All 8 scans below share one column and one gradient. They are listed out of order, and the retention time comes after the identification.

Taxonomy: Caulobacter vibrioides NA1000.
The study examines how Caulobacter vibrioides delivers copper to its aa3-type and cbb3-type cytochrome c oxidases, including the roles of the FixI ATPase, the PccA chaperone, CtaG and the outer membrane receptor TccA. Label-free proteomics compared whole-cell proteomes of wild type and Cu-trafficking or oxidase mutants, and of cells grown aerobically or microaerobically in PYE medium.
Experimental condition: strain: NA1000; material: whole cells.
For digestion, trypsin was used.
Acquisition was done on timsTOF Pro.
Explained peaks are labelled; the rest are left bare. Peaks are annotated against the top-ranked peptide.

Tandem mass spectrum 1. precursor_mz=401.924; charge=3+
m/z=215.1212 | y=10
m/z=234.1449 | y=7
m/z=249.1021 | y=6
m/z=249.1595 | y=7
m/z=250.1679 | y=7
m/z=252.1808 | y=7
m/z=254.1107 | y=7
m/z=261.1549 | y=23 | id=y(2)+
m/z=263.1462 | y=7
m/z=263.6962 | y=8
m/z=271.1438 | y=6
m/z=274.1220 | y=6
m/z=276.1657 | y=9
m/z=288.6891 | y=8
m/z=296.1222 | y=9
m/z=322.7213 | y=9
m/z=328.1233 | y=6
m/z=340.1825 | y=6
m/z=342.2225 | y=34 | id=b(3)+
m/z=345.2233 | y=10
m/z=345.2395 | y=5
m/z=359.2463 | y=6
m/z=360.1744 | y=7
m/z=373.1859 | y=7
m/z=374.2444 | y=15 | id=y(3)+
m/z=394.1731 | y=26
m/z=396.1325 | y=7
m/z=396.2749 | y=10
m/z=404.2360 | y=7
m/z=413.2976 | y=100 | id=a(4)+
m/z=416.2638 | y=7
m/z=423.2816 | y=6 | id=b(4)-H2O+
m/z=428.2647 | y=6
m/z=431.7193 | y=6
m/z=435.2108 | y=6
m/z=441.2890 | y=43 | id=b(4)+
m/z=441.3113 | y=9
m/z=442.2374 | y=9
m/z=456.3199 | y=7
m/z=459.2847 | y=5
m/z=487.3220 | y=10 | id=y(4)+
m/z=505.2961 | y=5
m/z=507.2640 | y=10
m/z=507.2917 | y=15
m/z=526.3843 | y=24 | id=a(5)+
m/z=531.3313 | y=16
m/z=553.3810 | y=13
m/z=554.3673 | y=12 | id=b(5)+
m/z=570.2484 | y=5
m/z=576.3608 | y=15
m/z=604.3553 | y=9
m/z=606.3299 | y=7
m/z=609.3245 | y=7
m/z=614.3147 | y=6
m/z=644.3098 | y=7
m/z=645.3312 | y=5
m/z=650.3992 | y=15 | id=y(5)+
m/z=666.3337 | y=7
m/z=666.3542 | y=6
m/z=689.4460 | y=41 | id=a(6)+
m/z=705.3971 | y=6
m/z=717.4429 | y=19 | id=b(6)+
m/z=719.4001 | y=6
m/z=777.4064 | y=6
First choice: RKGVIYIINK (0.99)
Retention time: 25.0 min

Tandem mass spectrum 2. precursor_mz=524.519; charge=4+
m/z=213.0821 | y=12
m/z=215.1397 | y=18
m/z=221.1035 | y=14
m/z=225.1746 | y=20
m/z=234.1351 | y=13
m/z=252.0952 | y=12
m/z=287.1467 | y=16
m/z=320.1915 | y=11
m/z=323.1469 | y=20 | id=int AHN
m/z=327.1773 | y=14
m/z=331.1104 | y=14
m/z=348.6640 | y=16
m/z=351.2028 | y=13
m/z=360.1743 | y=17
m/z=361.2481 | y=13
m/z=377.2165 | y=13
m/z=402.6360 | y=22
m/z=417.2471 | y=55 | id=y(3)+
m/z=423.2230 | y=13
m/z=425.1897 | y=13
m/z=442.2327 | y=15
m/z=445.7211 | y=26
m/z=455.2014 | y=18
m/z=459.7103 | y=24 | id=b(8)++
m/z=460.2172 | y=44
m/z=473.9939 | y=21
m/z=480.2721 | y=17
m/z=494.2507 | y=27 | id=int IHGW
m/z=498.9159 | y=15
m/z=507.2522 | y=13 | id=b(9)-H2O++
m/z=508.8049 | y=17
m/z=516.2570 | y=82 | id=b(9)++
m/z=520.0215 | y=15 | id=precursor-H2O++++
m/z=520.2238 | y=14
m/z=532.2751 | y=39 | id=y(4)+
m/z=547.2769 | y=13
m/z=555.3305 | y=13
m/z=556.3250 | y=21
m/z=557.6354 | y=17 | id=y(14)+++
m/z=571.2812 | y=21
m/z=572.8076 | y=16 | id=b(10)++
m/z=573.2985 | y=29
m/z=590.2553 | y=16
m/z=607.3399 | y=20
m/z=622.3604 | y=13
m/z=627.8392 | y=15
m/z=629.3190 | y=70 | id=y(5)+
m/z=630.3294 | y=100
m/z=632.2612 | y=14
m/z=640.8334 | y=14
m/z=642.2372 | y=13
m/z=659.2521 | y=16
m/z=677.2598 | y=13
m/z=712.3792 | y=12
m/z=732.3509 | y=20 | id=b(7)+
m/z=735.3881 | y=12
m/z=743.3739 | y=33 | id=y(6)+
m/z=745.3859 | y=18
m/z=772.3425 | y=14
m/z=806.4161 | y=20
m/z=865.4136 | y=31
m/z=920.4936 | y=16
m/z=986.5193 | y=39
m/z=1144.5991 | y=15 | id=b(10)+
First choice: GEHTIHGWLIAHNPDLER (0.99)
Retention time: 33.6 min

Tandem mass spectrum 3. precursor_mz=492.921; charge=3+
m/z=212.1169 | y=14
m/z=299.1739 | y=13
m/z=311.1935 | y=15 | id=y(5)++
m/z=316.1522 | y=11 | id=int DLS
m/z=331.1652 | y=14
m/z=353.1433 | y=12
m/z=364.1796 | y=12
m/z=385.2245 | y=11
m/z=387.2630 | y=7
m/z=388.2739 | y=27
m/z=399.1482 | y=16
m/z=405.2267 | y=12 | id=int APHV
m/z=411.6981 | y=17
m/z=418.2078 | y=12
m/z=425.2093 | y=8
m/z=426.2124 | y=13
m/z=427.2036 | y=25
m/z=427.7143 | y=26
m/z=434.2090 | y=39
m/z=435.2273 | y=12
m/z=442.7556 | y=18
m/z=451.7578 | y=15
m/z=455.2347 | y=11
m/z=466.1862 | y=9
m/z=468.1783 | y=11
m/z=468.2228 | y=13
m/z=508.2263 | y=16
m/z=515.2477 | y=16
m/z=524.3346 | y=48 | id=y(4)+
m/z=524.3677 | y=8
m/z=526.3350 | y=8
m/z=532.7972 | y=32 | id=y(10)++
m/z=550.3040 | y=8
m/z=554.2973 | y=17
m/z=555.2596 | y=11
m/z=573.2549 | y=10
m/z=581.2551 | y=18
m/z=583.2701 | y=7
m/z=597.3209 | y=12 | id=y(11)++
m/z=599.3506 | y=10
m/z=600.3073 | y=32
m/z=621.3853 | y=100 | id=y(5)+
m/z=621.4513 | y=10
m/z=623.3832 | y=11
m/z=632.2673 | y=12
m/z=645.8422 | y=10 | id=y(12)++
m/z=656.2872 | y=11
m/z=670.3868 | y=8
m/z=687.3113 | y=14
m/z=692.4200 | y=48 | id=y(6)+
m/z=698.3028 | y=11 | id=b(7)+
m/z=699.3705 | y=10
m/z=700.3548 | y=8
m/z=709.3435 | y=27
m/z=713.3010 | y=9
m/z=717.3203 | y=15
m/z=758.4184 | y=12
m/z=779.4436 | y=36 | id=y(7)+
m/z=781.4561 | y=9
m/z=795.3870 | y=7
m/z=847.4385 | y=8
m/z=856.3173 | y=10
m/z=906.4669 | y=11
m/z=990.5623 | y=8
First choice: DAPEGDLSAPHVIR (0.99)
Retention time: 28.7 min

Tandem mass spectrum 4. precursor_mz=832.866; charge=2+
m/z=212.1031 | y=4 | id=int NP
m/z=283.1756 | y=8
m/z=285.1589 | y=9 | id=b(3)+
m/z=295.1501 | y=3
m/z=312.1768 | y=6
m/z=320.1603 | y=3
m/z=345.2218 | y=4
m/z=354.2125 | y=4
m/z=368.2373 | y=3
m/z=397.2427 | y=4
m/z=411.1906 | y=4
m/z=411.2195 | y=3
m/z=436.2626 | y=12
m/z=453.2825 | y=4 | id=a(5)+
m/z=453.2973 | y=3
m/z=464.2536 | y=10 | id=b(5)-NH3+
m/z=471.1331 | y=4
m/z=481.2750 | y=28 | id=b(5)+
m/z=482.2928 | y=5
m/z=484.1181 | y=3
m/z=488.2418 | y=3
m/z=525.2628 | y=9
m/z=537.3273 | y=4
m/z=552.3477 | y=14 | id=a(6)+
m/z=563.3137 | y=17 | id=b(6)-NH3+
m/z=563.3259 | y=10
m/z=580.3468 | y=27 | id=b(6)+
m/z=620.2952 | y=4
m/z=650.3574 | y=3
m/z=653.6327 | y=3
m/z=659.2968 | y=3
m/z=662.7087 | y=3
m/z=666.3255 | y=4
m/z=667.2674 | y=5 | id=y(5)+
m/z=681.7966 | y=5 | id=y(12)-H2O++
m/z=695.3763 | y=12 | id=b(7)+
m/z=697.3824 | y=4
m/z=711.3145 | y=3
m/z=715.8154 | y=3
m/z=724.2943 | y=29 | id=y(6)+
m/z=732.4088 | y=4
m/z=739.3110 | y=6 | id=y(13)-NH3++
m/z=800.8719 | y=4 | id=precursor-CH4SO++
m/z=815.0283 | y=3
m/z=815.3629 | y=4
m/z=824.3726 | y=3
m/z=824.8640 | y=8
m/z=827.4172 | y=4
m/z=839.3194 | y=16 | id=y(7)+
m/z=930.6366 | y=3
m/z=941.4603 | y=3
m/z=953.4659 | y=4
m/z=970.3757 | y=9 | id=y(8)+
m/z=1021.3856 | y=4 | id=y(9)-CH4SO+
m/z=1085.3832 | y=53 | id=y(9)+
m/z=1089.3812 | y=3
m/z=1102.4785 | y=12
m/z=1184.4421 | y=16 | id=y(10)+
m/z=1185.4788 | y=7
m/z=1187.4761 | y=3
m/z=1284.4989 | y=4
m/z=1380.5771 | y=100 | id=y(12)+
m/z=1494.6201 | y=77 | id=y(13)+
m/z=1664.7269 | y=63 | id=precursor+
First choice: VANPVVDMDGDEM[Oxidation]TR (0.99)
Retention time: 29.2 min

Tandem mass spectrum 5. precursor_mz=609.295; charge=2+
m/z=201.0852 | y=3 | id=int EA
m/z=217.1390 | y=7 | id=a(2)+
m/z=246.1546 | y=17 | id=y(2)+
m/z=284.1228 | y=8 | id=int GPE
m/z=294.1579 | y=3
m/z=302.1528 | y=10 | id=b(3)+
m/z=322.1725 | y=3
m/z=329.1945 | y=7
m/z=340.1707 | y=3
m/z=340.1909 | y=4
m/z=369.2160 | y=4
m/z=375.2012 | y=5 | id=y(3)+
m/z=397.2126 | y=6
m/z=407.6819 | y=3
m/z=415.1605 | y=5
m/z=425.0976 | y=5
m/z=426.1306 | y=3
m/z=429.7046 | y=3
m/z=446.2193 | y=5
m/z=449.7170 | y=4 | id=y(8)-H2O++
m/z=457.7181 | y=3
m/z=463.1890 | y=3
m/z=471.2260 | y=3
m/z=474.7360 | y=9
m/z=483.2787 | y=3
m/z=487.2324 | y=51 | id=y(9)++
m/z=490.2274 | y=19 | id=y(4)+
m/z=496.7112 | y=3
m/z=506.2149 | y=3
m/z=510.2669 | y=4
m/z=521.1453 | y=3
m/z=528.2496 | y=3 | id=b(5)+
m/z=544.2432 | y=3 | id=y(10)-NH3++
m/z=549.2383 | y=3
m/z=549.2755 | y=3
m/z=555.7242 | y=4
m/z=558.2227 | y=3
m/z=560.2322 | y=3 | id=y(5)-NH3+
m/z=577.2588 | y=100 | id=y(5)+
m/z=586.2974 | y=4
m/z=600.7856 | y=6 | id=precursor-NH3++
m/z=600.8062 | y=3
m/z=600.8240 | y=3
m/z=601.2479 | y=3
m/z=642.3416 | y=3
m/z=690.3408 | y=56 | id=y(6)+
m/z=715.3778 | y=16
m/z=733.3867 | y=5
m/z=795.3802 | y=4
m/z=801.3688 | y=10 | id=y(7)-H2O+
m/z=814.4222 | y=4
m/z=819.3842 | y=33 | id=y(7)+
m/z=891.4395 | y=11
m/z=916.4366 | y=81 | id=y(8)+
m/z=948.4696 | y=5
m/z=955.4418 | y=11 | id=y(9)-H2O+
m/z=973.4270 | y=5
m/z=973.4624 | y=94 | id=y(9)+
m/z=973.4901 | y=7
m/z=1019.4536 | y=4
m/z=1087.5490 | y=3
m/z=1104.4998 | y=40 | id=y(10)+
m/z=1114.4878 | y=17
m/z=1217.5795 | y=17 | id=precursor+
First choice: LMGPELSDEAR (0.99)
Retention time: 28.9 min

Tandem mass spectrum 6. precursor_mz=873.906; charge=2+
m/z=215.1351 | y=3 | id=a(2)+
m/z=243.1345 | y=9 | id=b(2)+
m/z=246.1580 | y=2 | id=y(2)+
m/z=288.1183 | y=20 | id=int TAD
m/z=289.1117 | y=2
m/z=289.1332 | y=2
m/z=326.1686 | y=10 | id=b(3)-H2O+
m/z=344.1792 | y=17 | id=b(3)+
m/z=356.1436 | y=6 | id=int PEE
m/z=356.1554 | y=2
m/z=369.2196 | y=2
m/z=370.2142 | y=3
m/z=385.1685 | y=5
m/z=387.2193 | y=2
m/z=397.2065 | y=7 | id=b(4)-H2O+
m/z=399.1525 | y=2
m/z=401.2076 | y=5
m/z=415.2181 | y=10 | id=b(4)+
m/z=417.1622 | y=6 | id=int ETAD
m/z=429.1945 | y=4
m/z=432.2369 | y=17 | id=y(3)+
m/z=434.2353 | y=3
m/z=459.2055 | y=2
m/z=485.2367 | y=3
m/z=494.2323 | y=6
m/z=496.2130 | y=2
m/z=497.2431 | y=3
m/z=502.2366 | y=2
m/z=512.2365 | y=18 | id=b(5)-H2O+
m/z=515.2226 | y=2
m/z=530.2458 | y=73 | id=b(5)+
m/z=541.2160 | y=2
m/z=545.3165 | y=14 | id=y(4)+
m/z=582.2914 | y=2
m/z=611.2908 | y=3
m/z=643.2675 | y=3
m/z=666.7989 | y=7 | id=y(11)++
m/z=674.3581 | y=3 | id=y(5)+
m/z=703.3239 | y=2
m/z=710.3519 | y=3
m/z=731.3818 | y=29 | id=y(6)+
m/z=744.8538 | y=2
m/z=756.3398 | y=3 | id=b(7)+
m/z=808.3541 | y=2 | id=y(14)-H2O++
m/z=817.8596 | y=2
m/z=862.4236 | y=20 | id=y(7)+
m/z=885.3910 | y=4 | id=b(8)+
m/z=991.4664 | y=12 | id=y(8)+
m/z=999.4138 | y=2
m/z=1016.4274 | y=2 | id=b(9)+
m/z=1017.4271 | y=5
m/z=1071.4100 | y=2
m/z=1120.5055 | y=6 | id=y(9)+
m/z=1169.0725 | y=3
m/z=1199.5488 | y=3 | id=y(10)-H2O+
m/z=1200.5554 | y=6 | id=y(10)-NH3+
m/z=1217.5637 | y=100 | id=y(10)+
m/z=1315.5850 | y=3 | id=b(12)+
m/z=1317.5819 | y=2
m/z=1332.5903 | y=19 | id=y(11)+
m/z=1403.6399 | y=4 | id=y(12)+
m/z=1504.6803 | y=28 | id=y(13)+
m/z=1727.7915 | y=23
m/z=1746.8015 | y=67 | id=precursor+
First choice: LETADPEEMGEIWAR (0.99)
Retention time: 39.0 min

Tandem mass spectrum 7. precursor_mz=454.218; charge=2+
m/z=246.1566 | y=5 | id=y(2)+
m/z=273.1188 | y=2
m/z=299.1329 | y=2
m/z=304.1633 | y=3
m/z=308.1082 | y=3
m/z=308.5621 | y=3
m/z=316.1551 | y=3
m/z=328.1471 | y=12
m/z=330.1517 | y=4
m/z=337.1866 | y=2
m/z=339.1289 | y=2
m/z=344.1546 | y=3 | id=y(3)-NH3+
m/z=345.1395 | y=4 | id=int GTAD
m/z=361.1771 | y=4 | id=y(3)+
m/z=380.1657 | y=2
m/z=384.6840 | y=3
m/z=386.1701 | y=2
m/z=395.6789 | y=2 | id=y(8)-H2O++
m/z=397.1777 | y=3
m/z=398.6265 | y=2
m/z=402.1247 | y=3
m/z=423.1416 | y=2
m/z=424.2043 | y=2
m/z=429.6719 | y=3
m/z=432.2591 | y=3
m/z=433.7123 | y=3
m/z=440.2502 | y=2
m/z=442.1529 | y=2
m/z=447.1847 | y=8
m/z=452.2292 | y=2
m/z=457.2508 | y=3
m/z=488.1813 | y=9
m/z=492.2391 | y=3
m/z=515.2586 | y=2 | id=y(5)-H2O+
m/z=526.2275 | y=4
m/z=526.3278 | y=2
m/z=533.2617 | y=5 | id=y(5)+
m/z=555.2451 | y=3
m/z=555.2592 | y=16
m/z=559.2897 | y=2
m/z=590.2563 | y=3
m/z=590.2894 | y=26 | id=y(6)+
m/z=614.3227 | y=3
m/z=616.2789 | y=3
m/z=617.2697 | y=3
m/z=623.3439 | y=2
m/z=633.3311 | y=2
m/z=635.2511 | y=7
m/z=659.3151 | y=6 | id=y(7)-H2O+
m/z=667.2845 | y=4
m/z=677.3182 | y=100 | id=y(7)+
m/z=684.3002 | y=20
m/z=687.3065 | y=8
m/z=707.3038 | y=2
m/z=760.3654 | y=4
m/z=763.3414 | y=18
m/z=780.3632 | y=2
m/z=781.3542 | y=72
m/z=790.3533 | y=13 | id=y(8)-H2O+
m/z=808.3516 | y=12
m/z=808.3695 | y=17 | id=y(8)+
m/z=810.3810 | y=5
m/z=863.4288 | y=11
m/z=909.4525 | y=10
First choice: VMSGTADAR (0.99)
Retention time: 13.0 min

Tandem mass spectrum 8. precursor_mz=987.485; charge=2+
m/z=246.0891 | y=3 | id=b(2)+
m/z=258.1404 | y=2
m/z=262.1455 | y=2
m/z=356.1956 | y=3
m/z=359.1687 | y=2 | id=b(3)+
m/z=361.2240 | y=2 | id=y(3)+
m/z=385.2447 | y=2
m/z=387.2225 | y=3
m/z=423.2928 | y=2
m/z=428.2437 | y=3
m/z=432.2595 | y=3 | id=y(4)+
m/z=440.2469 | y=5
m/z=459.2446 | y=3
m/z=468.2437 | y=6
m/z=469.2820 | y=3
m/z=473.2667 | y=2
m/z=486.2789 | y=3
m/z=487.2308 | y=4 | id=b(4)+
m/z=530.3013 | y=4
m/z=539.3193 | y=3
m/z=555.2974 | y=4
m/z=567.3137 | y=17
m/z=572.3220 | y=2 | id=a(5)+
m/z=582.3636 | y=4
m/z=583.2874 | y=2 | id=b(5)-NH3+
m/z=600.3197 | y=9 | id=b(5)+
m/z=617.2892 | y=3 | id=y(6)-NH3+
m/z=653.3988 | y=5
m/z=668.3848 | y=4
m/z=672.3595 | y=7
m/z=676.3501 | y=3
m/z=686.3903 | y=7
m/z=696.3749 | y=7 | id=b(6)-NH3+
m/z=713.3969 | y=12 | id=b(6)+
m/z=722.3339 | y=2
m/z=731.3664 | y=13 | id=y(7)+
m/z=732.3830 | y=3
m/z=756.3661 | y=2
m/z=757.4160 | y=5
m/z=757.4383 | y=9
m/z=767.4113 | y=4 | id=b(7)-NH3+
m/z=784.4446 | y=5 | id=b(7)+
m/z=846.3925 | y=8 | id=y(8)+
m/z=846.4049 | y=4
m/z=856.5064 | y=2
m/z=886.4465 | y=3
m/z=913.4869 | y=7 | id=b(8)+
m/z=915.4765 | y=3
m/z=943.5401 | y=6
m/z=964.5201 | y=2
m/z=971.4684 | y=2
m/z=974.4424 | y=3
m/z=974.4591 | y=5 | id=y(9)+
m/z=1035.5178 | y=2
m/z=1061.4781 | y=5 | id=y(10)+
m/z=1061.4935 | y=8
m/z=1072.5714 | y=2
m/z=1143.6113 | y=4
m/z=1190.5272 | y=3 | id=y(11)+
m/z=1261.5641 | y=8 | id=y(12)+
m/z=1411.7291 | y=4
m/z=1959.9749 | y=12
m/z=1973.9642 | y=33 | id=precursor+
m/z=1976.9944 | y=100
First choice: MNLQLLAESQDPSDAVSR (0.99)
Retention time: 38.3 min